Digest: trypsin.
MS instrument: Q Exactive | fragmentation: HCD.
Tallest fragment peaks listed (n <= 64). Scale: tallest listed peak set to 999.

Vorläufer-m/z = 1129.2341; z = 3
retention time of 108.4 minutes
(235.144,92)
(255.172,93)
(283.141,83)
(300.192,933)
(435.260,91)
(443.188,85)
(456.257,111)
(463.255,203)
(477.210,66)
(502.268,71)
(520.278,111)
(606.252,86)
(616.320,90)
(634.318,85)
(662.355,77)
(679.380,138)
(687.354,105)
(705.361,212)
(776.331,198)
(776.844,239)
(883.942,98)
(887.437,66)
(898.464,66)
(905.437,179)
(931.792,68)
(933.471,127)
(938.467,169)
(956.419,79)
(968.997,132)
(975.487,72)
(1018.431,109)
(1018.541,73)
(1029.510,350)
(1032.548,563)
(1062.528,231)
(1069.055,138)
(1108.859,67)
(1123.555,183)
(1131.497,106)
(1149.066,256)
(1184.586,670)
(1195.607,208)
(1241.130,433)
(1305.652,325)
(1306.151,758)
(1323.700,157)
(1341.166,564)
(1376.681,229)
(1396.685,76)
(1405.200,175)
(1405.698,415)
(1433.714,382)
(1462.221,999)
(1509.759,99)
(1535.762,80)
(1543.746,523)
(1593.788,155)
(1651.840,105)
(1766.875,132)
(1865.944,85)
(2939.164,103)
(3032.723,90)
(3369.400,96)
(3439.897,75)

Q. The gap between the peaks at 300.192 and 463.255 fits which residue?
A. The separation is 163.063, consistent with tyrosine (Y) at residue mass 163.063.

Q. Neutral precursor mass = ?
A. In daltons, 3384.680, from (m/z − 1.00728) × 3.

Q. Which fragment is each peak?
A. y9 1032.548 | y10 1195.607 | y11 1323.700 | y11^2 662.355 | y13 1509.759 | y15 1651.840 | y16 1766.875 | y16^2 883.942 | y17 1865.944 | y17^2 933.471 | y18^2 968.997 | y20^2 1069.055 | y21^2 1149.066 | y22^2 1184.586 | y23^2 1241.130 | y24^2 1305.652 | y25^2 1341.166 | y26^2 1376.681 | y27^2 1405.200 | y28^2 1433.714 | y29^2 1462.221 | y30^2 1543.746 | y31^3 1062.528 | b3 300.192 | b4 463.255 | b5 520.278 | b7 634.318 | b8 705.361 | b10 905.437 | y27-NH3^2 1396.685 | b5-H2O 502.268 | b8-H2O 687.354 | b10-H2O 887.437 | a4 435.260 | precursor-NH3^3 1123.555 | y24^2 isotope 1306.151 | y27^2 isotope 1405.698

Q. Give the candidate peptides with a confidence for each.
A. SIVYGGGAAEIAC[Carbamidomethyl]SLAVDAAADKYPGVEQYAIR
Conf.: confident